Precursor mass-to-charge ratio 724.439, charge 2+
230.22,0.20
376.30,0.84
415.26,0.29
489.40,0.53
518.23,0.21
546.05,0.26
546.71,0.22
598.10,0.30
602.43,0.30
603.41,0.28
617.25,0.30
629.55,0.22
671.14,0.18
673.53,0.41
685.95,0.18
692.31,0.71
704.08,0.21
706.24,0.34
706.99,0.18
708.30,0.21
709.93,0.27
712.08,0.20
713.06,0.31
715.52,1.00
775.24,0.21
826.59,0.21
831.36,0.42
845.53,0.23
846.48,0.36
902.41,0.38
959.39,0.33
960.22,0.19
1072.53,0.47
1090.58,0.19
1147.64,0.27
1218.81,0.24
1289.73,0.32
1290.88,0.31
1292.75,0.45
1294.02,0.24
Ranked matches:
1. [+229.1629]-ANMASAAIIK[+229.1629], probability 99%
Mods: a TMT 6/10/11-plex tag on the N-terminus and a TMT 6/10/11-plex tag on K10; Cleavages seen: 8 of 9; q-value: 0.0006; Source protein: BRCT domain-containing protein (PAPYR_918, A0ABQ8UT53); Position in protein: 412-421; Neutral mass: 1446.863 Da
Identified fragments:
230.22,0.20 = ?
376.30,0.84 = y1
415.26,0.29 = b2
489.40,0.53 = y2
518.23,0.21 = a3
546.05,0.26 = b3
546.71,0.22 = ?
598.10,0.30 = ?
602.43,0.30 = y3
603.41,0.28 = ?
617.25,0.30 = b4
629.55,0.22 = ?
671.14,0.18 = ?
673.53,0.41 = y4
685.95,0.18 = ?
692.31,0.71 = ?
704.08,0.21 = ?
706.24,0.34 = ?
706.99,0.18 = ?
708.30,0.21 = ?
709.93,0.27 = ?
712.08,0.20 = ?
713.06,0.31 = ?
715.52,1.00 = parent-H2O 2+
775.24,0.21 = b6
826.59,0.21 = ?
831.36,0.42 = y6
845.53,0.23 = ?
846.48,0.36 = b7
902.41,0.38 = y7
959.39,0.33 = b8
960.22,0.19 = b8 isotope
1072.53,0.47 = b9
1090.58,0.19 = ?
1147.64,0.27 = y9
1218.81,0.24 = ?
1289.73,0.32 = ?
1290.88,0.31 = ?
1292.75,0.45 = ?
1294.02,0.24 = ?

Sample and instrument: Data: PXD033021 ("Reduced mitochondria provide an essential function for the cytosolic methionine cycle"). Sample organism: Paratrimastix pyriformis. Recorded for this sample: material: cells; tmt channels: differential centrifugation subcellular fractions (LOPIT). Protein cleavage by trypsin. Mass spectrometer Orbitrap Fusion, fragmentation CID. Fragment tolerance: 0.5 m/z.